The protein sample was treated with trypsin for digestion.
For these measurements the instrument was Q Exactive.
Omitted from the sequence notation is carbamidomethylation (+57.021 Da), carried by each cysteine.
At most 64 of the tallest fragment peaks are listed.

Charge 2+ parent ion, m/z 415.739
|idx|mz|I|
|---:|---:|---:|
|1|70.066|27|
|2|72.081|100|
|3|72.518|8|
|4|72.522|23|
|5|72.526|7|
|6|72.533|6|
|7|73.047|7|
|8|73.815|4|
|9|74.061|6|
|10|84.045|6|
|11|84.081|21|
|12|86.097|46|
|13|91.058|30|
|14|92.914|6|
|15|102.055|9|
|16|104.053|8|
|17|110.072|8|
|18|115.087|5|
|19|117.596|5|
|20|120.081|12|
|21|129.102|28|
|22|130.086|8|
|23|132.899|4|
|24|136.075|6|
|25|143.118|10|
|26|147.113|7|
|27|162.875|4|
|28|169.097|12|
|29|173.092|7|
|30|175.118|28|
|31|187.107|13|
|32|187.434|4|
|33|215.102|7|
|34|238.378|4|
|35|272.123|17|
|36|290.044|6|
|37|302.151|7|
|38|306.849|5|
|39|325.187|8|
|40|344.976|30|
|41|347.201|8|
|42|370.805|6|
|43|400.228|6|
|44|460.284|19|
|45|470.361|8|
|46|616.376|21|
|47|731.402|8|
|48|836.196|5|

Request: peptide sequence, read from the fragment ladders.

The neutral mass of the precursor (m/z 415.739, 2+) is 829.463 Da.

y ladder, starting at 19.018 for water plus a proton, read from the C-terminus:
y1 175.118: +156.100 = R
y3 347.201: +172.083 = possibly A + T
y4 460.284: +113.083 = L/I
y ion 616.376: +156.092 = possibly R, or G + V
y ion 731.402: +115.026 = D
Gap from the last y ion to MH+: 99.07 = V

Series: b; read from: N-terminus; start: a proton (1.007):
b2 215.102: +214.095 = possibly D + V
b3 272.123: +57.021 = G

Between the cleavages of b 272.123 and y 460.284, by the precursor mass: 99.07 = V

These steps get as far as VDGVL(172.083 Da)R, leaving the gaps open. Read L as L or I.

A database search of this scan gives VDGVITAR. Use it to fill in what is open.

- TA: calculated 172.085, observed 172.083
Total: 829.466 Da calculated, 829.463 Da from the precursor.

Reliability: 99%
Ion assignments: imm(V) 72.081, imm(L/I) 86.097, y1 175.118, y6 616.376, y4 460.284, b3 272.123, a2 187.107, y3 347.201, y7 731.402, internal TA 173.092, b2 215.102, imm(T) 74.061